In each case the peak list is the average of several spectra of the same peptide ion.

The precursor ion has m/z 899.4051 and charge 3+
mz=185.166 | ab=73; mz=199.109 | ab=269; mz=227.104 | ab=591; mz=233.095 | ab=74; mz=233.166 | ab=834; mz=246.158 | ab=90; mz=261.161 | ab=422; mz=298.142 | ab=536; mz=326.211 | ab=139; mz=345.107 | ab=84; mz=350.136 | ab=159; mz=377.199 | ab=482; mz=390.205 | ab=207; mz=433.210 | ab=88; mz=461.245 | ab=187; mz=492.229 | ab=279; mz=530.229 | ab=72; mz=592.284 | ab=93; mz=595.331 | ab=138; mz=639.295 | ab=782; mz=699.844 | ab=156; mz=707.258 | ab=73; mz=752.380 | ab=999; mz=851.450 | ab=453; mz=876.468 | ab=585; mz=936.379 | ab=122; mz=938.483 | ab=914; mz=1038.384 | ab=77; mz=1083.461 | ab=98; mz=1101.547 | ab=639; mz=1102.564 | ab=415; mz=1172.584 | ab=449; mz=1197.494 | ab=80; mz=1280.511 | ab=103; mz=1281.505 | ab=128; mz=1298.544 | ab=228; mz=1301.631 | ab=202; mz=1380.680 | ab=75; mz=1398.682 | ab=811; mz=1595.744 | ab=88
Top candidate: FIEAMNDDFNTPEAYSVLFDMAR - 0.99
Formula: C120H174N28O39S2
Monoisotopic mass: 2695.1934 Da
Annotated peaks:
- int TP, 199.11
- int PE, 227.10
- a2, 233.17
- y2, 246.16
- b2, 261.16
- int PEA, 298.14
- int NDD, 345.11
- y3, 377.20
- b3, 390.21
- b4, 461.25
- y4, 492.23
- b5, 592.28
- y5, 639.30
- y12^2, 699.84
- y6, 752.38
- y7, 851.45
- b8, 936.38
- y8, 938.48
- b9, 1083.46
- y9, 1101.55
- y9 iso1, 1102.56
- y10, 1172.58
- b10, 1197.49
- b11, 1298.54
- y11, 1301.63
- y12-H2O, 1380.68
- y12, 1398.68

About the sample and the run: Species: Escherichia coli. Fragmentation method: HCD.